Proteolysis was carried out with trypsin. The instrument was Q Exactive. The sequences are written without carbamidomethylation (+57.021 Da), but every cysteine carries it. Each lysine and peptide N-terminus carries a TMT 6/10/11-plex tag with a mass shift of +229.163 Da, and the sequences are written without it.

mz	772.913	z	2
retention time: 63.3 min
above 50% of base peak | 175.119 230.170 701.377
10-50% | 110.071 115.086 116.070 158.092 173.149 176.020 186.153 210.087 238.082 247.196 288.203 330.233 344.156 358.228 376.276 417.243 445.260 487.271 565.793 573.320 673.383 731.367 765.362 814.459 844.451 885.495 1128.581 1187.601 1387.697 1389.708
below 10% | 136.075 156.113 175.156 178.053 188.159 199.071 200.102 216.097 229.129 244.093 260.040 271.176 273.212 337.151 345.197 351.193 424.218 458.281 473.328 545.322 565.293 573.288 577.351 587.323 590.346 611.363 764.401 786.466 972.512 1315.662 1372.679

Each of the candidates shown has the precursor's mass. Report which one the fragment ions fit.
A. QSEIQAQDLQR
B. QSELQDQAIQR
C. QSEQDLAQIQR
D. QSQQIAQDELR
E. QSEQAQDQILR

Result: D, QSQQIAQDELR. b and y ions matched in the spectrum: 4 for A, 4 for B, 4 for C, 14 for D and 5 for E.

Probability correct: 0.99
Interpreted peaks:
  158.09 y(1)-NH3
  175.12 y(1)
  200.10 internal AQ
  216.10 internal SQ
  230.17 whole tag
  244.09 internal QD
  271.18 y(2)-NH3
  288.20 y(2)
  330.23 a(1)
  344.16 internal SQQ
  358.23 b(1)
  417.24 y(3)
  445.26 b(2)
  545.32 a(3)
  573.32 b(3)
  673.38 a(4)
  701.38 b(4)
  731.37 y(6)
  764.40 precursor-NH3++
  786.47 a(5)
  814.46 b(5)
  844.45 y(7)
  885.50 b(6)
  972.51 y(8)
  1128.58 b(8)
  1187.60 y(10)